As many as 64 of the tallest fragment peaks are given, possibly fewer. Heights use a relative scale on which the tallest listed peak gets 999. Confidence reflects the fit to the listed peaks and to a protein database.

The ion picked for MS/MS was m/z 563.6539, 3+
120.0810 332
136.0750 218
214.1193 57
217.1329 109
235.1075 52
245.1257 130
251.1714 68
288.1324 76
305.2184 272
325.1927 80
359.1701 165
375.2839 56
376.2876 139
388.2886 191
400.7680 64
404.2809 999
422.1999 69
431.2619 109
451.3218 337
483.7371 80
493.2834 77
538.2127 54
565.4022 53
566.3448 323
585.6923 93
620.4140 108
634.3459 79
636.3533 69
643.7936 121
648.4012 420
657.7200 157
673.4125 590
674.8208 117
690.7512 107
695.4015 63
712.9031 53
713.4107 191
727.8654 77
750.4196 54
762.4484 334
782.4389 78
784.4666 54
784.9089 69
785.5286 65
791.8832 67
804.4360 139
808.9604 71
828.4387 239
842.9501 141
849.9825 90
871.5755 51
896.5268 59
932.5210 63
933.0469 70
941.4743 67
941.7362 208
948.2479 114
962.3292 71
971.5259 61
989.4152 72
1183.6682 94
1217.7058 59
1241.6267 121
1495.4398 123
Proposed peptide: (+304.21)-VPFNVDFDK(+304.21)
Match confidence: 99%
Chemical formula: C67[13C]14H123N13[15N]4O21; Calculated mass: 1687.9431 Da; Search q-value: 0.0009; Organism: Homo sapiens; Residues whose order the peaks leave open: P2-F3
Assignments:
451.3218  y1
566.3448  y2
713.4107  y3
828.4387  y4
404.2809  b1
648.4012  b3
762.4484  b4
695.4015  y3-H2O
376.2876  a1
359.1701  int. PFN
120.0810  imm F

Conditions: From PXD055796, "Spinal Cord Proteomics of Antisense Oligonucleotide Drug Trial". The sample was prepared from Homo sapiens. Sample details: run type: fraction series; material: spinal cord tissue; extract: high-pH reversed-phase peptide fraction; fraction: 06. Proteins were cut into peptides with trypsin. Instrument and fragmentation method: Orbitrap Astral, HCD.